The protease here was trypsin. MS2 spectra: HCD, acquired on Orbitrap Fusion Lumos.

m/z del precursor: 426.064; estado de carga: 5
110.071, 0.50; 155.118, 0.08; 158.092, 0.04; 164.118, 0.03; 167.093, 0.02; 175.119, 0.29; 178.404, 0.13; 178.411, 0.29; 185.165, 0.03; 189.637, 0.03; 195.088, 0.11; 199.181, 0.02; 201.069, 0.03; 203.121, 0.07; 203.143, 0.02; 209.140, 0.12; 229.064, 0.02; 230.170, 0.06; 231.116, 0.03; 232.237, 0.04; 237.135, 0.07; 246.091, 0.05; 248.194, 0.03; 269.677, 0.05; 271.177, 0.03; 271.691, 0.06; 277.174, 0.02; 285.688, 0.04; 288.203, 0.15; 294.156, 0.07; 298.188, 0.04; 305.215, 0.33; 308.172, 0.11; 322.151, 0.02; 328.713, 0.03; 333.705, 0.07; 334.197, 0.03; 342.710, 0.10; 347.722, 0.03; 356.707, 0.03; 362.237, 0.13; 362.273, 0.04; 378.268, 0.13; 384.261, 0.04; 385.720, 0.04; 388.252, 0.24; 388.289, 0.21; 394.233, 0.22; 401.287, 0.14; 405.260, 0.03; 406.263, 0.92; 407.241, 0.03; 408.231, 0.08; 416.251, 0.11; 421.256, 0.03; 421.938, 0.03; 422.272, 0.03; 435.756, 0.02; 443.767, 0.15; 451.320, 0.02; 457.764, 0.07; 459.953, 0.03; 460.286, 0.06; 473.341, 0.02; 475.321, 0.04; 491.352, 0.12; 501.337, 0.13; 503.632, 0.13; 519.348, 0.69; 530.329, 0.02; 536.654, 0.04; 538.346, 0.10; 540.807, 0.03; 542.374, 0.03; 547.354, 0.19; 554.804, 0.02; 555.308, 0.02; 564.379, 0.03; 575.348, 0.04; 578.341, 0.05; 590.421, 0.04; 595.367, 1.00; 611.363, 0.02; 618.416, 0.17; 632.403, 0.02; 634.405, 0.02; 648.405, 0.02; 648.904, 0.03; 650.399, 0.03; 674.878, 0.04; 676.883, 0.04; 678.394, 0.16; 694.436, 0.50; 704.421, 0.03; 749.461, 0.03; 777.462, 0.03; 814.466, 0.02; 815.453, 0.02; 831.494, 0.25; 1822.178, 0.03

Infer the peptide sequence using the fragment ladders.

The precursor sits at m/z 426.064 with charge 5+, so the neutral mass is 2125.284 Da.

y fragments, read from the C-terminus, starting with one water and one proton (19.018):
y1 175.119: +156.101 = R
y2 288.203: +113.084 = L/I
y3 401.287: +113.084 = L/I
y4 538.346: +137.059 = H
y5 595.367: +57.021 = G
y6 694.436: +99.069 = V
y7 831.494: +137.058 = H
Mass difference, last y ion to MH+: 1294.80 = an unresolved gap

With a proton (1.007) as the starting point, the b ladder from the N-terminus reads:
b1 406.263: +405.256 = T with the terminal +304.21
b2 519.348: +113.085 = L/I
b3 618.416: +99.068 = V
b4 749.461: +131.045 = M

b 749.461 plus y 831.494 differs from the neutral mass plus two protons by 546.34 = possibly K(+304.21) + N

From these steps alone: (+304.21)-TLVM<gap 546.34>HVGHLLR. Any L could be I.

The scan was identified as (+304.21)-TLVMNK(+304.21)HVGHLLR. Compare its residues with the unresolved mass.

546.34 Da is NK(+304.21), whose residues add up to 546.345.
The whole peptide comes to 2125.280 Da, against 2125.284 measured.

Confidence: 99%
Ions assigned: {"175.119": "y1", "288.203": "y2", "401.287": "y3", "538.346": "y4", "269.677": "y4(2+)", "595.367": "y5", "298.188": "y5(2+)", "694.436": "y6", "347.722": "y6(2+)", "831.494": "y7", "416.251": "y7(2+)", "632.403": "y8(2+)", "421.938": "y8(3+)", "459.953": "y9(3+)", "503.632": "y10(3+)", "536.654": "y11(3+)", "406.263": "b1", "519.348": "b2", "618.416": "b3", "749.461": "b4", "648.405": "b6(2+)", "158.092": "y1-17", "271.177": "y2-17", "384.261": "y3-17", "578.341": "y5-17", "814.466": "y7-17", "501.337": "b2-18", "378.268": "a1", "491.352": "a2", "590.421": "a3", "167.093": "internal GH-28", "195.088": "internal GH", "203.121": "internal VM-28", "209.140": "internal HV-28", "231.116": "internal VM", "237.135": "internal HV", "246.091": "internal MN", "294.156": "internal HVG", "308.172": "internal GHL", "407.241": "internal VGHL", "421.256": "internal GHLL", "547.354": "internal NK(+304.21)", "678.394": "internal MNK(+304.21)", "777.462": "internal VMNK(+304.21)", "815.453": "internal MNK(+304.21)H", "110.071": "Imm-H", "305.215": "intact tag", "422.272": "y8(3+)+i", "648.904": "b6(2+)+i"}